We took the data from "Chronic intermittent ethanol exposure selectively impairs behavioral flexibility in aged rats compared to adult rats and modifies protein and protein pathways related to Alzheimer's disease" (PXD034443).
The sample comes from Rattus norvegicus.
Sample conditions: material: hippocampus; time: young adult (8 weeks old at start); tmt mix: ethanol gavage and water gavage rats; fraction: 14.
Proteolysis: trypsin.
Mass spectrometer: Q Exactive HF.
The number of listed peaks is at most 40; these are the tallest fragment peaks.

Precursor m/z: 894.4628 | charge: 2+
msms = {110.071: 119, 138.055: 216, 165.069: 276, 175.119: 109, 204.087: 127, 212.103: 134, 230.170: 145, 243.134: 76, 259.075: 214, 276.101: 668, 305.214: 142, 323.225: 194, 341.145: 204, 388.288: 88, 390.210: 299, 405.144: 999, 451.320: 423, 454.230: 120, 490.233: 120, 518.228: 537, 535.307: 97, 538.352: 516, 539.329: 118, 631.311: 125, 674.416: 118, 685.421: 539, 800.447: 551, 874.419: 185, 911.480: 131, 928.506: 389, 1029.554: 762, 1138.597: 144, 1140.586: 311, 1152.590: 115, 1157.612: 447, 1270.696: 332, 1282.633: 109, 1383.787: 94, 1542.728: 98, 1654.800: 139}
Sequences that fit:
1. M[Oxidation]QELLQTQDFSK[TMTpro]	0.99
Mods: oxidation on M1 and a TMTpro tag on K12 | Formula: C71[13C]7H127N17[15N]2O26S | Calculated monoisotopic mass: 1786.9096 Da | Intensity explained: 74% | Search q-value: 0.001 | Source protein: EH domain-containing protein 1 (Ehd1, Q641Z6) | Position in protein: 359-370
Peak annotations:
* 451.32 = y(1)
* 538.35 = y(2)
* 685.42 = y(3)
* 800.45 = y(4)
* 928.51 = y(5)
* 1029.55 = y(6)
* 1157.61 = y(7)
* 1270.70 = y(8)
* 1383.79 = y(9)
* 276.10 = b(2)
* 405.14 = b(3)
* 518.23 = b(4)
* 631.31 = b(5)
* 911.48 = y(5)-NH3
* 1140.59 = y(7)-NH3
* 212.10 = b(2)-CH4SO
* 259.08 = b(2)-NH3
* 341.15 = b(3)-CH4SO
* 454.23 = b(4)-CH4SO
* 490.23 = a(4)
* 243.13 = internal EL
* 305.21 = intact tag